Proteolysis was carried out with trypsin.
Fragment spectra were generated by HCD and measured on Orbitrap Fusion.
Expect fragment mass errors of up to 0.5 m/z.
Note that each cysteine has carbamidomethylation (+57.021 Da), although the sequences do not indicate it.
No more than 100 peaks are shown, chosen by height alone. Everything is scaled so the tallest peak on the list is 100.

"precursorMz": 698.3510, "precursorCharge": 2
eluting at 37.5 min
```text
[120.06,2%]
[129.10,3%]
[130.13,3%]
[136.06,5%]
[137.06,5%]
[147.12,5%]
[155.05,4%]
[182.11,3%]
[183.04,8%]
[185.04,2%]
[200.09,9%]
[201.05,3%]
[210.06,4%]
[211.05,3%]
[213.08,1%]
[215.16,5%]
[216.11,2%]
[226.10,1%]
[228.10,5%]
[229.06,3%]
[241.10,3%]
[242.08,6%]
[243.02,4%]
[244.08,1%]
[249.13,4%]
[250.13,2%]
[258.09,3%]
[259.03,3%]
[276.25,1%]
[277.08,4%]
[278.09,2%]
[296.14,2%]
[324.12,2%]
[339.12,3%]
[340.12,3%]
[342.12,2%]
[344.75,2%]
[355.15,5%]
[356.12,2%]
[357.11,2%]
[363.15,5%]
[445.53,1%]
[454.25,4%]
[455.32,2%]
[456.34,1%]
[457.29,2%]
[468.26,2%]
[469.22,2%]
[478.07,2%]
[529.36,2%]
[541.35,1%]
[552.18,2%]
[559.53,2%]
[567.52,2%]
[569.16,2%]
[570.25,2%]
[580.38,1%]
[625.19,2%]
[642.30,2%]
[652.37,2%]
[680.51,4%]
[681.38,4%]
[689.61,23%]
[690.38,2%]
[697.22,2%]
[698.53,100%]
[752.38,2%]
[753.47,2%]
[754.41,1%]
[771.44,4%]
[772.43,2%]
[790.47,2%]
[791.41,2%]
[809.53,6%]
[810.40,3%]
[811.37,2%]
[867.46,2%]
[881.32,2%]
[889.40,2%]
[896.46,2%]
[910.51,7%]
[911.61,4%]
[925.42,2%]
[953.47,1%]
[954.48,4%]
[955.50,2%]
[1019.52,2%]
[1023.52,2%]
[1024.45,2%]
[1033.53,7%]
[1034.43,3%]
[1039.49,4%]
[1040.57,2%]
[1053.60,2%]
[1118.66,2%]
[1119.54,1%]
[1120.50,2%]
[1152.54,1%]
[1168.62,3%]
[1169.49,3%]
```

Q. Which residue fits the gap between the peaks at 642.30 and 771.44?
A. The separation is 129.14, consistent with glutamate (E) at residue mass 129.04.

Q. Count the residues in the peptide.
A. The peptide is 11 residues long.

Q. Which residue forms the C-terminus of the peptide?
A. The residue is lysine (K).

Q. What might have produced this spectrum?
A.
#1 RIMQLEFDSEK, 99%

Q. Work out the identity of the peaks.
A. [(147.12, "y1"), (276.25, "y2"), (363.15, "y3"), (478.07, "y4"), (625.19, "y5"), (867.46, "y7"), (529.36, "b4"), (642.30, "b5"), (771.44, "b6"), (1033.53, "b8"), (1120.50, "b9"), (130.13, "y1-17"), (258.09, "y2-18"), (242.08, "a2"), (689.61, "p-18^2"), (120.06, "immonium F"), (772.43, "b6 M+1"), (1034.43, "b8 M+1")]

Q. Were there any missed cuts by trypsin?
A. n = 1; after R1.

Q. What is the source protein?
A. Transcription factor SPN1 (SPN1, Q06505), residues 304 to 314.

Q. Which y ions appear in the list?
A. y1, y2, y3, y4, y5 and y7.

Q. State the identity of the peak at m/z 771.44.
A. At m/z 771.44 the ion is b6, which denotes the first 6 residues (RIMQLE), charge 1+.